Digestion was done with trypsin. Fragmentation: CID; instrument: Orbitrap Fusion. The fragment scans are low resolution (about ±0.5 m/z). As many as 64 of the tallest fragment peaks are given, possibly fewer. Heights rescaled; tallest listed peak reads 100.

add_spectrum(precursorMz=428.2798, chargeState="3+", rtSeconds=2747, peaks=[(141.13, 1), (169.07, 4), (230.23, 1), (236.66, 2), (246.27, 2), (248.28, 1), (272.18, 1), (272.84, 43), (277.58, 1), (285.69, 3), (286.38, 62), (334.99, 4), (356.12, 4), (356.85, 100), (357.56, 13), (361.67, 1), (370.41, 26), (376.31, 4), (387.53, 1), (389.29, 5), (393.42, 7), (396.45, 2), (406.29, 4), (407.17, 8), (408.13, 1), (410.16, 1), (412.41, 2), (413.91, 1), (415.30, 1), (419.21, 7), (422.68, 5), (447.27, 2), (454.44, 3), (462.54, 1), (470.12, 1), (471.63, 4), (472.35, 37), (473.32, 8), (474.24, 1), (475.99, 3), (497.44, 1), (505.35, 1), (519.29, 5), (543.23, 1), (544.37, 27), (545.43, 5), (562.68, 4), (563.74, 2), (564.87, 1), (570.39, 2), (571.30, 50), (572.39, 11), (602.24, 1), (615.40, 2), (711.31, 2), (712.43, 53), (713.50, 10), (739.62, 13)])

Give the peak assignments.
ion	m/z
y1	376.31
y3	544.37
y3(2+)	272.84
y5	712.43
y5(2+)	356.85
y6(2+)	406.29
b2	472.35
b3	571.30
b3(2+)	286.38
b5	739.62
b5(2+)	370.41
b2 M+1	473.32
y3 M+1	545.43
b3 M+1	572.39
y5 M+1	713.50

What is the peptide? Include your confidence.
1) NK[TMT6plex]VPAPAK[TMT6plex]: confident

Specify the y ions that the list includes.
y1, y3, y5 and y6.

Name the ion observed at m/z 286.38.
At m/z 286.38 the ion is b3(2+), which denotes the first 3 residues (NKV), charge 2+.

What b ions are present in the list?
b2, b3 and b5.